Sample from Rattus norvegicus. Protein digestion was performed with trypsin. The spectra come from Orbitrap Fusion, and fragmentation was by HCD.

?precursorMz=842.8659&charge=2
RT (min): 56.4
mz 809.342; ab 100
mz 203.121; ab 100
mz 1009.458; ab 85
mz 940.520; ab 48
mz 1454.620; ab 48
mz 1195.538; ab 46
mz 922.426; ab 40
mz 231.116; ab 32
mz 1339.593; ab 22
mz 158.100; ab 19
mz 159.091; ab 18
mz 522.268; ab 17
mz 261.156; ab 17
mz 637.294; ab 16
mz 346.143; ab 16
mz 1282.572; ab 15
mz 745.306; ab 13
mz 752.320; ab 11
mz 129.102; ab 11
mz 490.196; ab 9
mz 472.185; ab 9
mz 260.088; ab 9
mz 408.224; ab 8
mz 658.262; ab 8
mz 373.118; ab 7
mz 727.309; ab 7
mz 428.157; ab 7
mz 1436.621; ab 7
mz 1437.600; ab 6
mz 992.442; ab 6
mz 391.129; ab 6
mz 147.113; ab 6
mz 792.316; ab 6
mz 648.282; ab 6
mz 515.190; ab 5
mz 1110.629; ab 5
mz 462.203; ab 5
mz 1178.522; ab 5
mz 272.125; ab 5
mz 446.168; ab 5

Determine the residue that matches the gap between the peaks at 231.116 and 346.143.
The residue matching the gap of 115.027 is aspartate (D), residue mass 115.027.

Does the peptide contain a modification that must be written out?
None to report.

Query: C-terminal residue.
Lysine [K].

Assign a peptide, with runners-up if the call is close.
MVDGSWSIGDDNFNK, very strong

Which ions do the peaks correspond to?
mz,ion
147.113,y1
261.156,y2
408.224,y3
522.268,y4
637.294,y5
752.320,y6
809.342,y7
922.426,y8
1009.458,y9
1195.538,y10
1282.572,y11
1339.593,y12
1454.620,y13
231.116,b2
346.143,b3
490.196,b5
129.102,y1-18
792.316,y7-17
1178.522,y10-17
1437.600,y13-17
472.185,b5-18
658.262,b6-18
203.121,a2
462.203,a5
260.088,DGS internal
272.125,VDG internal
446.168,DGSW internal
159.091,imm W

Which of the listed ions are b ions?
b2, b3 and b5.

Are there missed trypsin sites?
Count: 0.

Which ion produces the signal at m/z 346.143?
The ion observed at m/z 346.143 is b3. It represents the first 3 residues (MVD), charge 1+.